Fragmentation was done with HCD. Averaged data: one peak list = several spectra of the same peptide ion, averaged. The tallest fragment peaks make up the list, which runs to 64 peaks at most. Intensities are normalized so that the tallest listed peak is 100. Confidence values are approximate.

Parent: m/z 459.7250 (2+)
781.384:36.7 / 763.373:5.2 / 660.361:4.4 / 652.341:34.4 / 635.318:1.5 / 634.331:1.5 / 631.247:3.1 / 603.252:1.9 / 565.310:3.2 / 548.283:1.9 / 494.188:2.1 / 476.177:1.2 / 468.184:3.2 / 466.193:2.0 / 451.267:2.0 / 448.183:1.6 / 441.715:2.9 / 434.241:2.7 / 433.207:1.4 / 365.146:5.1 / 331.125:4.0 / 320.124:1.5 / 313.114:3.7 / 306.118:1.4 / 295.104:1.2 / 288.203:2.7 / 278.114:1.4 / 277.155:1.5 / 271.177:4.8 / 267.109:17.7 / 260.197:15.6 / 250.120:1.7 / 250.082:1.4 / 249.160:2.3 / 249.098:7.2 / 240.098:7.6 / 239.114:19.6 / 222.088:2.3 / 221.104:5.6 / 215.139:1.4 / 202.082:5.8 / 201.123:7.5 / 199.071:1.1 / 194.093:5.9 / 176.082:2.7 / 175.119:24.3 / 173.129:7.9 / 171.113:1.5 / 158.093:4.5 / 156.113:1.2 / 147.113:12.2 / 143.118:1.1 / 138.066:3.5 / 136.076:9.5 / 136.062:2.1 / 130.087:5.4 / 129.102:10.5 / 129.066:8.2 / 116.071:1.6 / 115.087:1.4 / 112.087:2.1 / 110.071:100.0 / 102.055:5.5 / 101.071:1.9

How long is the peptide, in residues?
7 residues.

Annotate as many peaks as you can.
y1 (175.119), y2 (288.203), y3 (451.267), y4 (565.310), y5 (652.341), y6 (781.384), b2 (267.109), b4 (468.184), b5 (631.247), y1-NH3 (158.093), y2-NH3 (271.177), y3-NH3 (434.241), y4-NH3 (548.283), y5-H2O (634.331), y5-NH3 (635.318), y6-H2O (763.373), b2-H2O (249.098), a2 (239.114), a5 (603.252), int SN (202.082), int YL-CO (249.160), int NY-CO (250.120), int YL (277.155), int NY (278.114), int ESN-H2O (313.114), int ESN (331.125), int SNY (365.146), int ESNY (494.188), immonium E (102.055), immonium H (110.071), immonium R-NH3 (112.087), immonium Y (136.076)

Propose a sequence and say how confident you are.
HESNYLR
Assignment confidence: confident

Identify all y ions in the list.
y1, y2, y3, y4, y5 and y6.

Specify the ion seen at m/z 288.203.
m/z 288.203: y2, the last 2 residues (LR), charge 1+.

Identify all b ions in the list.
b2, b4 and b5.